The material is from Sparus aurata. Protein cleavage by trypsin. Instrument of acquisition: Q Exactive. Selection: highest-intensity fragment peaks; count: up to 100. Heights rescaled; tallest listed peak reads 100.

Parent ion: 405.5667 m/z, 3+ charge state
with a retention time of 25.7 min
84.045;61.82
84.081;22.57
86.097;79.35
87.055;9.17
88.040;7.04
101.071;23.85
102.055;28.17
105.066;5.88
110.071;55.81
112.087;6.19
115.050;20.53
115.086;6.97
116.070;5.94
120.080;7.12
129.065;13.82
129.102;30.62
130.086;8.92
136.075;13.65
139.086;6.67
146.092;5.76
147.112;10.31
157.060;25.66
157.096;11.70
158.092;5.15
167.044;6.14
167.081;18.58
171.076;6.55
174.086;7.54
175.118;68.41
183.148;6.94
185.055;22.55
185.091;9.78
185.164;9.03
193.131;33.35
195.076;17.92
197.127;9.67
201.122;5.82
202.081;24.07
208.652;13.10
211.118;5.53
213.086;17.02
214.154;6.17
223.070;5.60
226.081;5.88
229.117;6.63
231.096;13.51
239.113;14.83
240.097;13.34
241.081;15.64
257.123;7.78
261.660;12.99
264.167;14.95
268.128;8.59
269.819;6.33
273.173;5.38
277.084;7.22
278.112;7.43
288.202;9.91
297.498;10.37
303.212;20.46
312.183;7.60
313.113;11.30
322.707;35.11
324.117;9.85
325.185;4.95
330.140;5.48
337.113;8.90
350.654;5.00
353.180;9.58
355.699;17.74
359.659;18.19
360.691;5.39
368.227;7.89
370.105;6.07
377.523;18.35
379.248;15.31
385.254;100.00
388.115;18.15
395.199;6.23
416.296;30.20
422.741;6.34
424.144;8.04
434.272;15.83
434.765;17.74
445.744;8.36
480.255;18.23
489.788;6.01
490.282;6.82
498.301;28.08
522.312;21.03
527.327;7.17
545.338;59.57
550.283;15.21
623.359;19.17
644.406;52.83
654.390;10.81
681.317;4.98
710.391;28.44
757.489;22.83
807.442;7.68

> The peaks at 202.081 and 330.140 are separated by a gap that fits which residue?
Observed difference: 128.059. Matching residue: glutamine (Q). Residue mass: 128.059.

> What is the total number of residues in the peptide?
10 residues in total.

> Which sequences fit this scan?
SNQQIVEIKR, almost certain, 99%

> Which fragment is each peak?
- y1, 175.118
- y2, 303.212
- y3, 416.296
- y3++, 208.652
- y4, 545.338
- y4++, 273.173
- y5, 644.406
- y5++, 322.707
- y6, 757.489
- y6++, 379.248
- b2, 202.081
- b3, 330.140
- y1-NH3, 158.092
- y4-H2O, 527.327
- y4-H2O++, 264.167
- y7-H2O++, 434.272
- y7-NH3++, 434.765
- y8-H2O++, 498.301
- b2-NH3, 185.055
- b3-NH3, 313.113
- a2, 174.086
- E-H2O immonium, 84.045
- K-NH3 immonium, 84.081
- L/I immonium, 86.097
- N immonium, 87.055
- Q immonium, 101.071
- E immonium, 102.055
- R-NH3 immonium, 112.087
Likely interfering peptide: EEM[Oxidation]PSTHPIR, charge 3, m/z 404.86; its peaks: y2 288.202, y3 385.254, y4 522.312, y5 623.359, y6 710.391, y7 807.442